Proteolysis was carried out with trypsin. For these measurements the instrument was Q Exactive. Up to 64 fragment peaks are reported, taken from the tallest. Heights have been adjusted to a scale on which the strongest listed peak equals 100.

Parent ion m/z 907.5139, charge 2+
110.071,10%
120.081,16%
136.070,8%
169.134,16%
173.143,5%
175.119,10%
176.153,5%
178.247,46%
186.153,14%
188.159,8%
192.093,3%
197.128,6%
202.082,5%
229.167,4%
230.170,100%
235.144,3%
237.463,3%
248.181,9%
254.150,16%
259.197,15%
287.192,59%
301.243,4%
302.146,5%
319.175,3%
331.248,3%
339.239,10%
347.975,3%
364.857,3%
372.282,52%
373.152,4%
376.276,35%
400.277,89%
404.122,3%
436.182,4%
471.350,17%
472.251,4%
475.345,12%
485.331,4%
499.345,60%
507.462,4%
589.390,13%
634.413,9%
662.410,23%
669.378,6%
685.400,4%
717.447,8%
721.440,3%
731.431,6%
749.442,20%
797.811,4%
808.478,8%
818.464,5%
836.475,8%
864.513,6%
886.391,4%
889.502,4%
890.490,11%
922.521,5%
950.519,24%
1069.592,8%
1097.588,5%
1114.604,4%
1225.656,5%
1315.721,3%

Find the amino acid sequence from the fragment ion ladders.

Precursor at m/z 907.5139 and 2+, hence neutral mass 1813.013 Da.

y ladder (C-terminus first), start = water + proton (19.018):
y1 376.276: +357.258 = K(+229.16)
y2 475.345: +99.069 = V
y3 589.390: +114.045 = N
y4 717.447: +128.057 = Q
y5 864.513: +147.066 = F
Taking the last y ion from MH+ leaves 949.51 = a stretch of undetermined residues

b ladder from the N-terminus, baseline proton = 1.007:
b1 287.192: +286.185 = G with the terminal +229.16
b2 400.277: +113.085 = L/I
b3 499.345: +99.068 = V
b4 662.410: +163.065 = Y
b5 749.442: +87.032 = S
b6 836.475: +87.033 = S
b7 950.519: +114.044 = N
b8 1097.588: +147.069 = F
b9 1225.656: +128.068 = Q
How far from the last b ion to MH+ minus water? 570.35 = a stretch of undetermined residues

Spectrum assigned to [+229.1629]-GLVYSSNFQNVK[+229.1629] (calc. 1813.014 Da). Caveat: nothing in these steps tells L from I.

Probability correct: 99%
Peak assignments: 120.081 Imm-F | 202.082 internal SN | 230.170 tag ion | 259.197 a1+ | 287.192 b1+ | 372.282 a2+ | 376.276 y1+ | 400.277 b2+ | 436.182 internal SSNF | 471.350 a3+ | 475.345 y2+ | 499.345 b3+ | 589.390 y3+ | 634.413 a4+ | 662.410 b4+ | 717.447 y4+ | 731.431 b5-H2O+ | 749.442 b5+ | 808.478 a6+ | 818.464 b6-H2O+ | 836.475 b6+ | 864.513 y5+ | 922.521 a7+ | 950.519 b7+ | 1069.592 a8+ | 1097.588 b8+ | 1225.656 b9+